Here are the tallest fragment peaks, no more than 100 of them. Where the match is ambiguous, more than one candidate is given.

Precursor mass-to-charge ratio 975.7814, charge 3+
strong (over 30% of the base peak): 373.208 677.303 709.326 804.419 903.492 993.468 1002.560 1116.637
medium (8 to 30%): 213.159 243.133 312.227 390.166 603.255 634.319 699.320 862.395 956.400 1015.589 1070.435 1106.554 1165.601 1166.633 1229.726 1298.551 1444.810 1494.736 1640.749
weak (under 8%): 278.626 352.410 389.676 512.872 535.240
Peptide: LEYEGYTDSSSQASNQYVVGLFNPEK
Confidence in the match: probable
Mass error: -4.4 ppm; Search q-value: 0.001; Neutral mass: 2924.322 Da
Labelled peaks: 243.133 = b2; 373.208 = y3; 535.240 = b4; 634.319 = y5; 804.419 = y7; 903.492 = y8; 1002.560 = y9
Probable second peptide in the scan: VIVAGTLDINPDDDYGFK, charge 2, m/z 976.48; its peaks: 213.159 = b2; 312.227 = b3; 956.400 = y8; 1070.435 = y9; 1298.551 = y11; 1640.749 = y15

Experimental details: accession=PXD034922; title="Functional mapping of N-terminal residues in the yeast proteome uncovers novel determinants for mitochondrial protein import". Biological source: Saccharomyces cerevisiae. Conditions of this sample: strain: BY4741; material: cells; genotype: NAT3-protein A tagged; treatment: bait Nat3p (NatB); extract: IgG affinity purification of translating ribosomes (sel-TRAP). Protein digestion was performed with trypsin. MS instrument: Q Exactive | fragmentation: HCD.